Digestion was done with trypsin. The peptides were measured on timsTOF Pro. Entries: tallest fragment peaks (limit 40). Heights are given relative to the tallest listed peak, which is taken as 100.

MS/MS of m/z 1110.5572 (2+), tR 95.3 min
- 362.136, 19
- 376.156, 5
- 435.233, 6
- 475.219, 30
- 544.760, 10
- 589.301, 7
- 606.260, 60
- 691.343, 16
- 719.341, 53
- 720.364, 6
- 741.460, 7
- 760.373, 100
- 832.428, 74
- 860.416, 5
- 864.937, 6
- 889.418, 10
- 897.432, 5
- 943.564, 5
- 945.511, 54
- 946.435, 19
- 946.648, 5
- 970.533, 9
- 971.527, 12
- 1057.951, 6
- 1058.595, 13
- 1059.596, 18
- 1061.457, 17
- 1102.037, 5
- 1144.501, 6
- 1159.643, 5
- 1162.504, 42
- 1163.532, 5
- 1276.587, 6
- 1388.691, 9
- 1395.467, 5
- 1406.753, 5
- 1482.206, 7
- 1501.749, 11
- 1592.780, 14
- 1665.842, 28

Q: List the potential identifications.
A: DM(ox)VLMIILLTDGEPNNYPR
Confidence: very strong, 99%

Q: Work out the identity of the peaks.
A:
  435.23 y3
  760.37 y6
  889.42 y7
  946.44 y8
  1061.46 y9
  1162.50 y10
  1501.75 y13
  362.14 b3
  475.22 b4
  606.26 b5
  719.34 b6
  832.43 b7
  945.51 b8
  1058.60 b9
  1159.64 b10
  1144.50 y10-H2O
  864.94 y15-NH3 2+
  1102.04 p-NH3 2+

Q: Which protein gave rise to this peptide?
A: Inter-alpha-trypsin inhibitor heavy chain H3 (LOC113055109, A0A6P6KX48, Carassius auratus), residues 394 to 412.

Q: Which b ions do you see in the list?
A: b3, b4, b5, b6, b7, b8, b9 and b10.